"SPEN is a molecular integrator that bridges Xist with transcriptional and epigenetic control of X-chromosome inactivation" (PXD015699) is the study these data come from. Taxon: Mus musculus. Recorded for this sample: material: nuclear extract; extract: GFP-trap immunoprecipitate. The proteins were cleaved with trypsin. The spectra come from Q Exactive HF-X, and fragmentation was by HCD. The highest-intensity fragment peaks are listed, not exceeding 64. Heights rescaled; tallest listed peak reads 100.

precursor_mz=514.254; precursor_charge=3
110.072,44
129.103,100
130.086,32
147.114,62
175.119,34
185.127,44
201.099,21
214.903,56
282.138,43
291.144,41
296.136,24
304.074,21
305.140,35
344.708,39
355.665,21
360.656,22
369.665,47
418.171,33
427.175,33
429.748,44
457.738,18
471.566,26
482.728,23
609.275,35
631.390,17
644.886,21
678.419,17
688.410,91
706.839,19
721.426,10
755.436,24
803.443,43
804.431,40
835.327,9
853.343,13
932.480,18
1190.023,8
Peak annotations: 147.11 (y1) | 631.39 (y6) | 688.41 (y7) | 344.71 (y7^2) | 803.44 (y8) | 932.48 (y9) | 609.28 (b5) | 305.14 (b5^2) | 369.67 (b6^2) | 853.34 (b7) | 427.18 (b7^2) | 129.10 (y1-H2O) | 130.09 (y1-NH3) | 457.74 (y9-H2O^2) | 296.14 (b5-H2O^2) | 360.66 (b6-H2O^2) | 835.33 (b7-H2O) | 418.17 (b7-H2O^2) | 110.07 (imm(H))
Match: EGREHEDGGLRGTK
Reliability: highly likely, 90%
Chemical formula: C61H101N23O24 | Matched intensity: 58% | Cleavages seen: 5 of 13 | Species: Mus musculus | Neutral mass: 1539.740 Da | Order not shown by the fragments: E1-H5, G9-T13